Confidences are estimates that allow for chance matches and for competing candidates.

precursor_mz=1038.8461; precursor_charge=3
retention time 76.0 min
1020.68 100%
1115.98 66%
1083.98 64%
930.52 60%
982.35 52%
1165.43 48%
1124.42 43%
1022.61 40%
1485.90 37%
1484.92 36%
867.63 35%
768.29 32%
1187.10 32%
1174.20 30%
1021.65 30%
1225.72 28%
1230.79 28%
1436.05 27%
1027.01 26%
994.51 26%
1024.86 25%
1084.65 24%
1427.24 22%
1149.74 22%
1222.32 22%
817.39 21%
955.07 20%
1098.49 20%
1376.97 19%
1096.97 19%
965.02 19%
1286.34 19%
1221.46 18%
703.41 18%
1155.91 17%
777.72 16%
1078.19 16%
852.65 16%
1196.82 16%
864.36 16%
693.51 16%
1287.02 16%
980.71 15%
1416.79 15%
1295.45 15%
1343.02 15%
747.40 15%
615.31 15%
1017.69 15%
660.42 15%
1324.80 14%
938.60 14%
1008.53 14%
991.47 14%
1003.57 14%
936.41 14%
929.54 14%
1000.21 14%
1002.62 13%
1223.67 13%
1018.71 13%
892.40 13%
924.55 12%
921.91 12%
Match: VAELLEIVDDQADIEESTTILNEDNTPK
Assignment confidence: 0.90
Alternatives: none found
Formula: C132H216N32O54
Calculated monoisotopic mass: 3113.5140 Da
Matched intensity: 26%
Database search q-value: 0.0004
Taxon: Bacteroides thetaiotaomicron
Observed mass: 3113.516 Da
Order not fixed by the main ion series: V1-L5, D9-Q11, A12-D13, I14-I20, E23-P27
Explained peaks:
1020.68 100% ?
1115.98 66% ?
1083.98 64% ?
930.52 60% y8
982.35 52% ?
1165.43 48% ?
1124.42 43% y20²⁺
1022.61 40% ?
1485.90 37% ?
1484.92 36% b27²⁺
867.63 35% b8
768.29 32% b7
1187.10 32% ?
1174.20 30% y21²⁺
1021.65 30% ?
1225.72 28% b11
1230.79 28% y22²⁺
1436.05 27% ?
1027.01 26% ?
994.51 26% ?
1024.86 25% ?
1084.65 24% ?
1427.24 22% ?
1149.74 22% b21²⁺
1222.32 22% ?
817.39 21% y7
955.07 20% ?
1098.49 20% ?
1376.97 19% b25-H2O²⁺
1096.97 19% ?
965.02 19% ?
1286.34 19% ?
1221.46 18% ?
703.41 18% y6
1155.91 17% ?
777.72 16% ?
1078.19 16% ?
852.65 16% y15²⁺
1196.82 16% ?
864.36 16% ?
693.51 16% ?
1287.02 16% ?
980.71 15% ?
1416.79 15% ?
1295.45 15% y23²⁺
1343.02 15% ?
747.40 15% ?
615.31 15% ?
1017.69 15% ?
660.42 15% ?
1324.80 14% ?
938.60 14% ?
1008.53 14% ?
991.47 14% ?
1003.57 14% ?
936.41 14% ?
929.54 14% ?
1000.21 14% ?
1002.62 13% ?
1223.67 13% ?
1018.71 13% ?
892.40 13% ?
924.55 12% ?
921.91 12% ?

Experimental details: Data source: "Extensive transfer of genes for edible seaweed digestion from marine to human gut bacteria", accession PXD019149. The specimen is from Bacteroides thetaiotaomicron. Experimental condition: strain: 3731. The protease used was trypsin. Tandem mass spectra were obtained on LTQ Orbitrap Classic by means of CID fragmentation. The fragment scans are low resolution (about ±0.5 m/z).